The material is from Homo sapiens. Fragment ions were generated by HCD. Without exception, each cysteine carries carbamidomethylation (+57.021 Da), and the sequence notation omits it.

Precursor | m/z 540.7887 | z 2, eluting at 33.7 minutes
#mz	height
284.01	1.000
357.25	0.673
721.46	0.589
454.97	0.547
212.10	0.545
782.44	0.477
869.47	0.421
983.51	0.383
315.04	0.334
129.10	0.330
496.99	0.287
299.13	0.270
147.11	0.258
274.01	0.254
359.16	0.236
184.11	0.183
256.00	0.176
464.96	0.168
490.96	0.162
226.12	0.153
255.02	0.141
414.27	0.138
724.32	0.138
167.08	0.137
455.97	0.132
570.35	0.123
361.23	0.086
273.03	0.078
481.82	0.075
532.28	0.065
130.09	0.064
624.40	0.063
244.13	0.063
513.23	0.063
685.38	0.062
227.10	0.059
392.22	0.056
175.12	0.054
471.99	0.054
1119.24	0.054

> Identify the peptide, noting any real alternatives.
PNSPDNVPLK
Estimated probability: 99%
Next best: none

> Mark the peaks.
147.11	y1
357.25	y3
570.35	y5
685.38	y6
782.44	y7
869.47	y8
983.51	y9
212.10	b2
299.13	b3
724.32	b7
129.10	y1-18
130.09	y1-17
184.11	a2
532.28	prec-17^2+

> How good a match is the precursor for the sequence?
The calculated value is m/z 540.7878, and the resulting error is +1.6 ppm.

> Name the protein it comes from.
Tumor necrosis factor ligand superfamily member 8 (TNFSF8, P32971), residues 69 to 78.

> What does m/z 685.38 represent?
m/z 685.38 is labelled y6, which refers to the last 6 residues (DNVPLK), charge 1+.

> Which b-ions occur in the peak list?
b2, b3 and b7.